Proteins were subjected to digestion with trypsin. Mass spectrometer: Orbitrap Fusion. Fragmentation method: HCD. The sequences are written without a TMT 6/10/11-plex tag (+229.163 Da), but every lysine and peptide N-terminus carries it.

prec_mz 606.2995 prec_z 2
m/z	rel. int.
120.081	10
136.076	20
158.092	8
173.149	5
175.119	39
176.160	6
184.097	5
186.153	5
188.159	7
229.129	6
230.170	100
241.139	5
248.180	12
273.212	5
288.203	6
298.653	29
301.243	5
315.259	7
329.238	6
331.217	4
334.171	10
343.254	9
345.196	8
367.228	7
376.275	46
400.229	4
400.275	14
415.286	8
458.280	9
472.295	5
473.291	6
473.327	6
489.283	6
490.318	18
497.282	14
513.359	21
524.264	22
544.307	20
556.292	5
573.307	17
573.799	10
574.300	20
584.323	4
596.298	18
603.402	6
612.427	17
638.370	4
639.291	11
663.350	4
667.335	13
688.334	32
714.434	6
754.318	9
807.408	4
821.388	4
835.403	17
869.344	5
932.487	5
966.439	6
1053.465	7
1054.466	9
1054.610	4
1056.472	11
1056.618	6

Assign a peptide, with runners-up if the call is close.
* IDDDFMAR 99%

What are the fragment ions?
mz,ion
120.081,imm. F
158.092,y1-NH3+
175.119,y1+
229.129,y2-NH3+
230.170,cleaved tag
315.259,a1+
343.254,b1+
458.280,b2+
524.264,y4+
573.307,b3+
639.291,y5+
688.334,b4+
754.318,y6+
807.408,a5+
835.403,b5+
869.344,y7+
966.439,b6+

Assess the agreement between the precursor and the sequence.
The theoretical value, m/z 606.3000, yields a relative error of -0.9 ppm.